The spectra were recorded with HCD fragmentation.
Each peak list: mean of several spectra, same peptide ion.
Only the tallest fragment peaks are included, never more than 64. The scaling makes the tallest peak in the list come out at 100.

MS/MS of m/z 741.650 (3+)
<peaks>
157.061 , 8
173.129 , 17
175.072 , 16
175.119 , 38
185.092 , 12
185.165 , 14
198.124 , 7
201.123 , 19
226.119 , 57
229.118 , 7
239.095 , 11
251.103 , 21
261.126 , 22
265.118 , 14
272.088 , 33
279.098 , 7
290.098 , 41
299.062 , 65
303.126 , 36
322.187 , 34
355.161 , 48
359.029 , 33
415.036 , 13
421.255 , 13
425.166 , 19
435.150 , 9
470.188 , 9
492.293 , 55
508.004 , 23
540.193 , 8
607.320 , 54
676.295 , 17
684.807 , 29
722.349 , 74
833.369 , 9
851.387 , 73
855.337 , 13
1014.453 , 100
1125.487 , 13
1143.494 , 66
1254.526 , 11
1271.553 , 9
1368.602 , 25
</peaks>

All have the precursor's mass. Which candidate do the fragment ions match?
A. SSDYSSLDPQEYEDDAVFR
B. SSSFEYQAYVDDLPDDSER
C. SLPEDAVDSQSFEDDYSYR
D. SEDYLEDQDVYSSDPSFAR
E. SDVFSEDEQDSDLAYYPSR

Candidate A. b and y ion matches: 16 for A, 2 for B, 2 for C, 1 for D and 2 for E.

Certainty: confident, 99%
Peak annotations: b2-H2O = 157.061 | SL-CO internal = 173.129 | b2 = 175.072 | y1 = 175.119 | PQ-CO internal = 198.124 | SL internal = 201.123 | PQ internal = 226.119 | LD internal = 229.118 | YS internal = 251.103 | b3-H2O = 272.088 | DY internal = 279.098 | b3 = 290.098 | y2 = 322.187 | PQE internal = 355.161 | y3 = 421.255 | b4-H2O = 435.150 | DPQE internal = 470.188 | y4 = 492.293 | b5 = 540.193 | y5 = 607.320 | y11-NH3 2+ = 676.295 | y11 2+ = 684.807 | y6 = 722.349 | y7 = 851.387 | b8 = 855.337 | y8 = 1014.453 | y9-H2O = 1125.487 | y9 = 1143.494 | y10-NH3 = 1254.526 | y10 = 1271.553 | y11 = 1368.602